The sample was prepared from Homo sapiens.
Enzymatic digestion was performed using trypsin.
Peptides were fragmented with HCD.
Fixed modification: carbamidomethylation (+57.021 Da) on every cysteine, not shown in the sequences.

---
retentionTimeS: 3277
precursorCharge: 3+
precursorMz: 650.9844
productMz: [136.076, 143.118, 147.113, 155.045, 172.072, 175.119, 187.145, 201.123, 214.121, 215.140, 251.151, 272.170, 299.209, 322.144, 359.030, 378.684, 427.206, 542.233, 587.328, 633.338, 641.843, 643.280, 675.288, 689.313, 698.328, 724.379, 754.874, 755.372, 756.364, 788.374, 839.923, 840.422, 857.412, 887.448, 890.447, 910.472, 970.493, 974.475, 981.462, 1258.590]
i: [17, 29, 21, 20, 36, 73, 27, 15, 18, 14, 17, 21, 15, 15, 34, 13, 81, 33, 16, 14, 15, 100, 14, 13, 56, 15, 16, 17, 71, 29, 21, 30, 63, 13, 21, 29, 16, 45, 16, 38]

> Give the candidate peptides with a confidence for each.
GNTGIIHGACLTLTDHDR [very high]

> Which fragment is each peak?
b2-NH3 (155.05), b2 (172.07), y1 (175.12), internal-LT-CO (187.15), internal-LT (215.14), internal-IH (251.15), y5^2+ (322.14), y6^2+ (378.68), y3 (427.21), y4 (542.23), y5 (643.28), y12^2+ (698.33), y13^2+ (754.87), y13^2+ iso1 (755.37), y6 (756.36), y15^2+ (839.92), y15^2+ iso1 (840.42), y7 (857.41), y16^2+ (890.45), y8 (970.49), b10 (981.46), y11 (1258.59)
Further peaks fit a co-eluting peptide: GVGISVLEM(+15.99)SHR/2 at m/z 650.84, with b3 (214.12), y5 (675.29), y6 (788.37), y7 (887.45), y8 (974.48)